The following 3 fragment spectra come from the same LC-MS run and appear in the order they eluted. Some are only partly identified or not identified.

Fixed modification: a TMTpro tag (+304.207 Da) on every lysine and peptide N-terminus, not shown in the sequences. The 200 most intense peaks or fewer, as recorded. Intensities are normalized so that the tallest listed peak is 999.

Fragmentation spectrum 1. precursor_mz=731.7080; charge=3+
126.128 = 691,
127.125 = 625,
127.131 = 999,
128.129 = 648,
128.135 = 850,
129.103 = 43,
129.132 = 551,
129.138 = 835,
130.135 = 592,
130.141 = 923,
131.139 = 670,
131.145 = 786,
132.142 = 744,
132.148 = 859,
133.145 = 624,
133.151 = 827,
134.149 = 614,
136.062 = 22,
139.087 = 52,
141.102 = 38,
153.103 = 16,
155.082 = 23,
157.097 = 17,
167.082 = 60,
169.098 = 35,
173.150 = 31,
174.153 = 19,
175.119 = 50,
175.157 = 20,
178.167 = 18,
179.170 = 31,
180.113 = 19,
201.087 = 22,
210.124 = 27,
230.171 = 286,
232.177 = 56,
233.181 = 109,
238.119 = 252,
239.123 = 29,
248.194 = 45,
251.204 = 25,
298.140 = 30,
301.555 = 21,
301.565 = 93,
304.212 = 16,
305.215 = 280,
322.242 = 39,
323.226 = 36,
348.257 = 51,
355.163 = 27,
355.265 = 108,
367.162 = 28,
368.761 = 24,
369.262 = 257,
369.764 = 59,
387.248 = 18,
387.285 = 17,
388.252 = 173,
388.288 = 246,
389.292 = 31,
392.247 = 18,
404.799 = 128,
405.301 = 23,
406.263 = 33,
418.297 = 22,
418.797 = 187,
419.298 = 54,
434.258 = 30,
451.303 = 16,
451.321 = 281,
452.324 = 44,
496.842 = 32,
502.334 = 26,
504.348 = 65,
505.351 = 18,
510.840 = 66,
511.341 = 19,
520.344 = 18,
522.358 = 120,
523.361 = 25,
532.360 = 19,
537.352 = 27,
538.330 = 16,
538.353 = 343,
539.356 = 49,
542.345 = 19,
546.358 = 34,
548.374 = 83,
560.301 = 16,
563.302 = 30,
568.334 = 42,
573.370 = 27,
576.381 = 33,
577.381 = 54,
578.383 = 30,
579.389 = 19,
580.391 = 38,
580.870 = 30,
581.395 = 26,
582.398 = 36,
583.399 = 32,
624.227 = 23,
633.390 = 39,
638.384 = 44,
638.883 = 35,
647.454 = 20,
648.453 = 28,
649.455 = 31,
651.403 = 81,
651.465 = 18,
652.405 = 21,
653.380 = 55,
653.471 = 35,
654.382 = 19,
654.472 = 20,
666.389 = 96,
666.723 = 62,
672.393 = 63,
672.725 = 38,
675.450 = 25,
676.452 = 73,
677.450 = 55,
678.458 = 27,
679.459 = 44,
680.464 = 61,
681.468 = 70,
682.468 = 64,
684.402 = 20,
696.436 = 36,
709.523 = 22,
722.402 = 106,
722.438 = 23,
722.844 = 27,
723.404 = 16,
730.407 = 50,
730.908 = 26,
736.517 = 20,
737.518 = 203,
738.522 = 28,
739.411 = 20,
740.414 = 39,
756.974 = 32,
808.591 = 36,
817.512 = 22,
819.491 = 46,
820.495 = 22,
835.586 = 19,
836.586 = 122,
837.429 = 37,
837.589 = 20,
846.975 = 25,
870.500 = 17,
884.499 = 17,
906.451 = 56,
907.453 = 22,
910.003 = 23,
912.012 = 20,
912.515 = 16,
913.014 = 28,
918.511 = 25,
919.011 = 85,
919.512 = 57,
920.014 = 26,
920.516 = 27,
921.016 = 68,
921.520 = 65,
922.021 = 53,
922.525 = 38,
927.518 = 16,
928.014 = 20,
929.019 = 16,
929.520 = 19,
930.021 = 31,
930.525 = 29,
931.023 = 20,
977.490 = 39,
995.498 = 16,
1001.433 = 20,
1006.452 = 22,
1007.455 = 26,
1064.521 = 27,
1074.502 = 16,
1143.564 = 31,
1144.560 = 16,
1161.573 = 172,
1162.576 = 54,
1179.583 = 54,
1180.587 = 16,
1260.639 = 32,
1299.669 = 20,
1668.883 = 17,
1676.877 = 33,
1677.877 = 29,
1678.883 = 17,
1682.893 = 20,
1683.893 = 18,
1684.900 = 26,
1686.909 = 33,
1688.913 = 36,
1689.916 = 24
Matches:
1. KVPSAS(+79.97)DS(+79.97)DSK, probability 0.95
Chemical formula: C69[13C]21H154N16[15N]6O35P2 | Cleavages seen: 7 of 10 | Source protein: Hepatoma-derived growth factor-related protein 2 (Hdgfl2, Q3UMU9) | Protein positions: 226-236
Matched peaks: 127.131 is tag reporter | 130.141 is tag reporter | 132.148 is tag reporter | 128.135 is tag reporter | 129.138 is tag reporter | 133.151 is tag reporter | 131.145 is tag reporter | 132.142 is tag reporter | 126.128 is tag reporter | 131.139 is tag reporter | 128.129 is tag reporter | 127.125 is tag reporter | 133.145 is tag reporter | 134.149 is tag reporter | 130.135 is tag reporter | 129.132 is tag reporter | 538.353 is y2 | 451.321 is y1 | 305.215 is cleaved tag | 369.262 is b1^2 | 737.518 is b1 | 418.797 is b2^2 | 836.586 is b2 | 722.402 is y4-H3PO4 | 510.840 is b4^2 | 369.764 is b1^2 13C | 653.380 is y3 | 419.298 is b2^2 13C | 539.356 is y2 13C | 452.324 is y1 13C | 638.384 is b7-H3PO4^2 | 837.429 is y5-H3PO4 | 808.591 is a2 | 638.883 is b7-H3PO4^2 13C | 546.358 is b5^2 | 580.870 is b6-H3PO4^2 | 738.522 is b1 13C | 537.352 is b5-H2O^2 | 709.523 is a1 | 837.589 is b2 13C | 511.341 is b4^2 13C | 654.382 is y3 13C | 520.344 is y2-H2O | 723.404 is y4-H3PO4 13C

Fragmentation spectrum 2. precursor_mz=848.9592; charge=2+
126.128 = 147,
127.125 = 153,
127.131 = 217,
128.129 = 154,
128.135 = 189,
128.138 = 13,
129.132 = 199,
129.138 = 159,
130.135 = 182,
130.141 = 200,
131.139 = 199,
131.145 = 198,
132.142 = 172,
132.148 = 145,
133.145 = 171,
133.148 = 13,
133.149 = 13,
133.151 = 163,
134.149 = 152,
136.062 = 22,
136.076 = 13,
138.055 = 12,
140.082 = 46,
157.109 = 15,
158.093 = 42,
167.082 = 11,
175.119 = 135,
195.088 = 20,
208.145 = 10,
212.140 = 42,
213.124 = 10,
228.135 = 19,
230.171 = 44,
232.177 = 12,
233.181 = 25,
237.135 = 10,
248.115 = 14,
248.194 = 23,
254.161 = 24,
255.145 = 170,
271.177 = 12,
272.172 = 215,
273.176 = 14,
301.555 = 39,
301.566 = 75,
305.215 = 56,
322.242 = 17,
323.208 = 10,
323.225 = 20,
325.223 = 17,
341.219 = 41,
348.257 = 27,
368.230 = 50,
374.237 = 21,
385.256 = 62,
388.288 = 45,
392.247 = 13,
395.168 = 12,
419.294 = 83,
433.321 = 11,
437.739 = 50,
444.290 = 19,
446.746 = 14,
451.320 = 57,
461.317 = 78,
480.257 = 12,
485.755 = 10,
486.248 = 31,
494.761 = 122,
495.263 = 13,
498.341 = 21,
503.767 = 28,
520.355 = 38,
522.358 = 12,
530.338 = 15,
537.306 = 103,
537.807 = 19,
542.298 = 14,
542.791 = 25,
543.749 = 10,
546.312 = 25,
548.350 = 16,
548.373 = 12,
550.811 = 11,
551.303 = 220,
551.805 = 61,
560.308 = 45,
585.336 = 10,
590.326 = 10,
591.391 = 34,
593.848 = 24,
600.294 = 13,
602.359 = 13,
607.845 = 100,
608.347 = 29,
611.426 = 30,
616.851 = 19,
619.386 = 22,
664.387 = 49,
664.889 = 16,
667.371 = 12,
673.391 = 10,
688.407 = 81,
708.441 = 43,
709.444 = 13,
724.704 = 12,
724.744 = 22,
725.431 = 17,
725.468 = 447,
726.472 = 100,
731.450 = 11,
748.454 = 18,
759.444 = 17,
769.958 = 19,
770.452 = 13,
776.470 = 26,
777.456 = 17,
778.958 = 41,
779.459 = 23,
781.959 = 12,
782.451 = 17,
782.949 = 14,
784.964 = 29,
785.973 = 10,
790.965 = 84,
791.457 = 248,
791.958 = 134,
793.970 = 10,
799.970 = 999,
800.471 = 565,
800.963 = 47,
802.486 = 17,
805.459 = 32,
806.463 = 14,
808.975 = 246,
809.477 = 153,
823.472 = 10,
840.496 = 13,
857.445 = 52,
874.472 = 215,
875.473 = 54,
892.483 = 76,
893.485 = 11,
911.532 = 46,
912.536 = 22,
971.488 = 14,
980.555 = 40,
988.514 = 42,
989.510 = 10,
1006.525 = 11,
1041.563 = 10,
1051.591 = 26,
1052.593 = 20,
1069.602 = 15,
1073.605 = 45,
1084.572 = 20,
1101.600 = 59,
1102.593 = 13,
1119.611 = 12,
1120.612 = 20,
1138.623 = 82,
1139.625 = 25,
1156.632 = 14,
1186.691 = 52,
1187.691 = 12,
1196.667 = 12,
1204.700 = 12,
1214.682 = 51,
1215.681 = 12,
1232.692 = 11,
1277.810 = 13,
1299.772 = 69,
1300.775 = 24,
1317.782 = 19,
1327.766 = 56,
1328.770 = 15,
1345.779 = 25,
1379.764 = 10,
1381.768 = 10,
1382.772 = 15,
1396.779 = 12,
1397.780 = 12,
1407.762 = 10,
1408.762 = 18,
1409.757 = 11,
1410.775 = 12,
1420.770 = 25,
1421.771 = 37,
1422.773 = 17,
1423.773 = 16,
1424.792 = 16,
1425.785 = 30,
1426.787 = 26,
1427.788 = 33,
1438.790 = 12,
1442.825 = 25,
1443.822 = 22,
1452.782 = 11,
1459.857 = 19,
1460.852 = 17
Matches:
1. RSAS(+79.97)ADNLILPR, probability 0.98
Chemical formula: C63[13C]7H123N20[15N]2O24P | Cleavages seen: 11 of 11 | Source protein: Cyclin-Y (Ccny, Q8BGU5) | Protein positions: 323-334
Matched peaks: 799.970 is p-H3PO4^2 | 800.471 is p-H3PO4^2 13C | 725.468 is y6 | 551.303 is b8-H3PO4^2 | 127.131 is tag reporter | 272.172 is y2 | 874.472 is b6-H3PO4 | 130.141 is tag reporter | 131.139 is tag reporter | 129.132 is tag reporter | 131.145 is tag reporter | 128.135 is tag reporter | 130.135 is tag reporter | 132.142 is tag reporter | 133.145 is tag reporter | 255.145 is y2-NH3 | 133.151 is tag reporter | 129.138 is tag reporter | 128.129 is tag reporter | 127.125 is tag reporter | 134.149 is tag reporter | 126.128 is tag reporter | 132.148 is tag reporter | 175.119 is y1 | 494.761 is b7-H3PO4^2 | 607.845 is b9-H3PO4^2 | 726.472 is y6 13C | 1138.623 is y11-H3PO4 | 688.407 is b4-H3PO4 | 461.317 is b1 | 385.256 is y3 | 551.805 is b8-H3PO4^2 13C | 1101.600 is b8-H3PO4 | 305.215 is cleaved tag | 1327.766 is b10-H3PO4 | 875.473 is b6-H3PO4 13C | 1214.682 is b9-H3PO4 | 368.230 is y3-NH3 | 437.739 is b6-H3PO4^2 | 664.387 is b10-H3PO4^2 | 911.532 is y8 | 708.441 is y6-NH3 | 988.514 is b7-H3PO4 | 158.093 is y1-NH3 | 341.219 is internal-NLI | 980.555 is y9-H3PO4 | 520.355 is a2 | 591.391 is a3 | 611.426 is y5 | 608.347 is b9-H3PO4^2 13C | 1051.591 is y10-H3PO4 | 1139.625 is y11-H3PO4 13C | 254.161 is y2-H2O | 912.536 is y8 13C | 619.386 is b3 | 498.341 is y4 | 1052.593 is y10-H3PO4 13C | 228.135 is internal-NL | 759.444 is b5-H3PO4 | 664.889 is b10-H3PO4^2 13C | 548.350 is b2 | 1328.770 is b10-H3PO4 13C | 157.109 is y1-H2O | 530.338 is b2-H2O | 273.176 is y2 13C | 840.496 is y7 | 495.263 is b7-H3PO4^2 13C | 600.294 is b8^2 | 133.148 is tag reporter | 709.444 is y6-NH3 13C | 128.138 is tag reporter | 133.149 is tag reporter | 602.359 is b3-NH3 | 1215.681 is b9-H3PO4 13C | 433.321 is a1 | 543.749 is b7^2 | 823.472 is y7-NH3 | 989.510 is b7-H3PO4 13C

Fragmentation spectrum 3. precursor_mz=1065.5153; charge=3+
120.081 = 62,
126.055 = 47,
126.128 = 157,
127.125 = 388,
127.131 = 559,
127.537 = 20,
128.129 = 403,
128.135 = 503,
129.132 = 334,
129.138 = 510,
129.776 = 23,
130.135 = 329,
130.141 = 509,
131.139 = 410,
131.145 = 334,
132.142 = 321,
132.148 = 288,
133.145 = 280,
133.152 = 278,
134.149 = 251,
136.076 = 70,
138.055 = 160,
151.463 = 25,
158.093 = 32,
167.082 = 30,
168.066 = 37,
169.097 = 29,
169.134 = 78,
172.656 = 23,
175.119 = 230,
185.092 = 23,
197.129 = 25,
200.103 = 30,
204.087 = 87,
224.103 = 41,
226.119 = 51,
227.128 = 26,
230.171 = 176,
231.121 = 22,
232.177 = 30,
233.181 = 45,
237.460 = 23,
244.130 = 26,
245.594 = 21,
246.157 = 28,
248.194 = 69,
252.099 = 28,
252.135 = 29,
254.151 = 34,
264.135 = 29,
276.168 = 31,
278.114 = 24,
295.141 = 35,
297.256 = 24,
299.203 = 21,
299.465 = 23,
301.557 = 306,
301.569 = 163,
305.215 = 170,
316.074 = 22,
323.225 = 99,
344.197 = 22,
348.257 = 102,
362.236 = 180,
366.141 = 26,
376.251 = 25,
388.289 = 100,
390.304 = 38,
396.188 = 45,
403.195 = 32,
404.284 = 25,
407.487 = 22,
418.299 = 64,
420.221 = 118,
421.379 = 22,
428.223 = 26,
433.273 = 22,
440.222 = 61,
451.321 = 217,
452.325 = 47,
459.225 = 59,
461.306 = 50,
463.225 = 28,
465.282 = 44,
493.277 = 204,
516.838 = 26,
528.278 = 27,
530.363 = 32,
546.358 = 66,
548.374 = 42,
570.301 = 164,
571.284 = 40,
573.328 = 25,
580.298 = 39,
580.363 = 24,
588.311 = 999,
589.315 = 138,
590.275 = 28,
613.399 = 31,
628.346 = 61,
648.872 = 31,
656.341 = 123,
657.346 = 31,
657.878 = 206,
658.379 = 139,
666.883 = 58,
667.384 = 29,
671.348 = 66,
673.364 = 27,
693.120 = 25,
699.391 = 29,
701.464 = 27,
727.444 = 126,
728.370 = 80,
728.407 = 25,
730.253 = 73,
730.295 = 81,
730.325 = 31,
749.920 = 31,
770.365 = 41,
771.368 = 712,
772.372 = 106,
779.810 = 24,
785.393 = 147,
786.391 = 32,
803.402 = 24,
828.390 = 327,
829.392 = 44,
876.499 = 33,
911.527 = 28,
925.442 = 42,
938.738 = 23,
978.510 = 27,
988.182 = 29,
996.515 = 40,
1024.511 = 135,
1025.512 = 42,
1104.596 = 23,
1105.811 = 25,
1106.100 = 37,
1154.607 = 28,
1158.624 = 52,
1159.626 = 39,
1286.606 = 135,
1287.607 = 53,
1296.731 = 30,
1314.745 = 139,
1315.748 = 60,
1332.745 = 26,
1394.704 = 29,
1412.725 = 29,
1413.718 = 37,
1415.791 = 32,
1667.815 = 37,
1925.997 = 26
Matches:
1. GMYDGPVFDLT(+79.97)TTPKGGT(+79.97)PAGSTR, probability 0.40
2. GMYDGPVFDLTTT(+79.97)PKGGT(+79.97)PAGSTR, probability 0.30
3. GMYDGPVFDLTT(+79.97)TPKGGT(+79.97)PAGSTR, probability 0.25
Source protein: Dihydropyrimidinase-related protein 3 (Dpysl3, Q62188) | Protein positions: 497-520
Matched peaks, assuming the first: 588.311 is y6 | 771.368 is b4 | 127.131 is tag reporter | 129.138 is tag reporter | 130.141 is tag reporter | 128.135 is tag reporter | 131.139 is tag reporter | 128.129 is tag reporter | 127.125 is tag reporter | 129.132 is tag reporter | 131.145 is tag reporter | 130.135 is tag reporter | 828.390 is b5 | 132.142 is tag reporter | 132.148 is tag reporter | 133.145 is tag reporter | 133.152 is tag reporter | 134.149 is tag reporter | 175.119 is y1 | 657.878 is y11-H3PO4^2 | 493.277 is b2 | 362.236 is b1 | 305.215 is cleaved tag | 570.301 is y6-H2O | 126.128 is tag reporter | 785.393 is y9-H3PO4 | 1314.745 is y11-H3PO4 | 658.379 is y11-H3PO4^2 13C | 589.315 is y6 13C | 1024.511 is b7 | 1286.606 is b9 | 656.341 is b3 | 420.221 is y4 | 772.372 is b4 13C | 728.370 is y8-H3PO4 | 169.134 is internal-PV-CO | 136.076 is imm. Y | 671.348 is y7-H3PO4 | 120.081 is imm. F | 628.346 is a3 | 1315.748 is y11-H3PO4 13C | 459.225 is internal-PVFD | 1287.607 is b9 13C | 226.119 is internal-PAG | 829.392 is b5 13C | 465.282 is a2 | 1025.512 is b7 13C | 925.442 is b6 | 996.515 is a7 | 571.284 is y6-NH3 | 1413.718 is y11 13C | 254.151 is internal-GPV | 158.093 is y1-NH3 | 1415.791 is y12-H3PO4 | 403.195 is y4-NH3 | 530.363 is internal-PK | 786.391 is y9-H3PO4 13C | 657.346 is b3 13C | 276.168 is y2 | 1394.704 is y11-H2O | 1412.725 is y11 | 169.097 is internal-PA | 197.129 is internal-PV | 344.197 is internal-PVF

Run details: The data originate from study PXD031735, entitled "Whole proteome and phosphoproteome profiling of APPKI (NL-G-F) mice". Organism(s): Mus musculus. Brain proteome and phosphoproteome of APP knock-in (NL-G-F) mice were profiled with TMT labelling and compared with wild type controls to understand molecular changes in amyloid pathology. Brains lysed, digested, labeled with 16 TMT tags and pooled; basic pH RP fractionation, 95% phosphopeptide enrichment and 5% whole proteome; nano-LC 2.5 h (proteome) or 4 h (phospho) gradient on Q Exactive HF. Sample conditions: material: brain. Digestion was done with trypsin. Data were collected with HCD fragmentation on Q Exactive HF.